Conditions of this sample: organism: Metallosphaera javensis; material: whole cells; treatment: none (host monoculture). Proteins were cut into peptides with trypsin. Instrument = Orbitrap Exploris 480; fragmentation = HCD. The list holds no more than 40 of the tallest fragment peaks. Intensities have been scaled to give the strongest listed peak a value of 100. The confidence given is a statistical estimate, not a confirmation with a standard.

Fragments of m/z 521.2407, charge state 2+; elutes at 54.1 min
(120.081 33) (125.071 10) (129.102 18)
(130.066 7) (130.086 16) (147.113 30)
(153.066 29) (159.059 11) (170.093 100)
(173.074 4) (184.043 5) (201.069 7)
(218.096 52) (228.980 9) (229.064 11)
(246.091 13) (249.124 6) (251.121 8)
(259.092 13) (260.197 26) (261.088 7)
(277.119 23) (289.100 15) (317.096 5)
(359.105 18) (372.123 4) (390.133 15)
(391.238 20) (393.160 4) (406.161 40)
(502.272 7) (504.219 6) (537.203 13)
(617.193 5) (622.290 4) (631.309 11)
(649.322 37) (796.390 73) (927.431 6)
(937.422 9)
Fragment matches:
- 796.390: y6
- 218.096: a2
- 406.161: int. FEE
- 649.322: y5
- 120.081: immonium F
- 147.113: y1
- 260.197: y2
- 277.119: int. FE
- 391.238: y3
- 129.102: y1-H2O
- 130.086: y1-NH3
- 390.133: int. EEM
- 246.091: b2
- 537.203: int. MFEE
- 259.092: int. EE
- 631.309: y5-H2O
- 229.064: b2-NH3
- 502.272: y4-H2O
- 261.088: int. EM
- 249.124: int. FE-CO
- 927.431: y7
- 393.160: b3
- 372.123: int. EEM-H2O
Possible identities:
  NMFEEMLK [almost certain]
Precursor mass error: -0.2 ppm | Intensity explained: 65% | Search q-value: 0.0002 | Residues the ladder does not order: none